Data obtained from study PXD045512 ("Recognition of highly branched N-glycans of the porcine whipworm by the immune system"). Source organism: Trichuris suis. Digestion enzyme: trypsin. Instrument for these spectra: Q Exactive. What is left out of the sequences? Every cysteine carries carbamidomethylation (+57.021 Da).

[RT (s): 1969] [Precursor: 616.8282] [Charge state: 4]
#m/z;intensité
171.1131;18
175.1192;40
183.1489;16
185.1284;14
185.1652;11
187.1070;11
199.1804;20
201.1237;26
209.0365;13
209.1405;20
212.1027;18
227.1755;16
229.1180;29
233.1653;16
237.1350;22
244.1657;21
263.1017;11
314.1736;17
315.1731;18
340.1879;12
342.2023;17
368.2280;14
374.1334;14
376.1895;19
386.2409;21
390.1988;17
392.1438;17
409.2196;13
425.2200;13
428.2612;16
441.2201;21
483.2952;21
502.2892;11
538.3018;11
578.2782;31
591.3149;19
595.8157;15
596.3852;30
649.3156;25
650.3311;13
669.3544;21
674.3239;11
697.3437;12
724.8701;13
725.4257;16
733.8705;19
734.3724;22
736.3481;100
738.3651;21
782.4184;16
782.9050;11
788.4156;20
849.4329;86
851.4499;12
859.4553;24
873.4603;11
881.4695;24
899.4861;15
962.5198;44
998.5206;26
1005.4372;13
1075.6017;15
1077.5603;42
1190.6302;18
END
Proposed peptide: KVASPLESSVEFDLLISAHHER (near certain)
Modifications: none | Chemical formula: C109H174N30O35 | Calculated mass: 2463.2758 Da | Precursor mass error: +3.2 ppm | Explained intensity: 64% | Bond coverage: 16 of 21 | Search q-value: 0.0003 | Precursor neutral mass: 2463.284 Da
Assigned peaks: 171.1131 int. VA; 175.1192 y1; 187.1070 int. SV; 199.1804 int. LL-CO; 201.1237 int. IS; 227.1755 int. LL; 229.1180 int. VE; 263.1017 int. FD; 340.1879 int. PLE; 342.2023 int. DLL; 368.2280 b4-H2O; 374.1334 int. EFD-H2O; 376.1895 int. VEF; 386.2409 b4; 392.1438 int. EFD; 409.2196 int. ISAH; 425.2200 y7^2; 441.2201 y3; 483.2952 b5; 538.3018 y9^2; 578.2782 y4; 595.8157 y10^2; 596.3852 b6; 649.3156 y5; 669.3544 y11^2; 724.8701 y12-H2O^2; 725.4257 b7; 733.8705 y12^2; 734.3724 y12^2+i; 736.3481 y6; 849.4329 y7; 881.4695 b9-H2O; 899.4861 b9; 962.5198 y8; 1075.6017 y9; 1190.6302 y10